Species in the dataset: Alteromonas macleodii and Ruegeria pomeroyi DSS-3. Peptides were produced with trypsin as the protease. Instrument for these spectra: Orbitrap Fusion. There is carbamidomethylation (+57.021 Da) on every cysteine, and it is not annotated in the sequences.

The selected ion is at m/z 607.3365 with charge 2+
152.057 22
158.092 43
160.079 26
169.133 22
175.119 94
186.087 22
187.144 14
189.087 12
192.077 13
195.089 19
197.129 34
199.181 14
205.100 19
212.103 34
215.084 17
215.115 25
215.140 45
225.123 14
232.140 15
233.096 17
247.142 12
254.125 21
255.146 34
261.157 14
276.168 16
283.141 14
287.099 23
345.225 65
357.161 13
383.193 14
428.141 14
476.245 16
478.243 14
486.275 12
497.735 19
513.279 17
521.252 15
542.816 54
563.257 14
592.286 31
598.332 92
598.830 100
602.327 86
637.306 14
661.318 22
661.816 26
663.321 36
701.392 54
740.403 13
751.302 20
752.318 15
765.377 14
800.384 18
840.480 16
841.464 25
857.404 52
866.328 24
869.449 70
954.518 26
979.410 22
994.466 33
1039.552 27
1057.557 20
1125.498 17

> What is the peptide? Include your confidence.
ELNRVGAELGR
Est. probability: 0.99
Could also be: none close

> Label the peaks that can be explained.
158.092,y1-NH3
175.119,y1
215.115,y2-NH3
215.140,a2
225.123,b2-H2O
232.140,y2
345.225,y3
486.275,y9++
513.279,b4
542.816,y10++
598.332,prec-H2O++
598.830,prec-H2O++ iso1
602.327,y6
701.392,y7
740.403,b7
869.449,b8
954.518,y9-NH3
1039.552,b10
Likely interfering peptide: DGNDAPNAGQCPVMHGHAAGTGMR, 4+, precursor 606.01. Ions: b3 287.099, y5 521.252, y6 592.286, y7 663.321, y8 800.384, y9 857.404, y10 994.466, y11 1125.498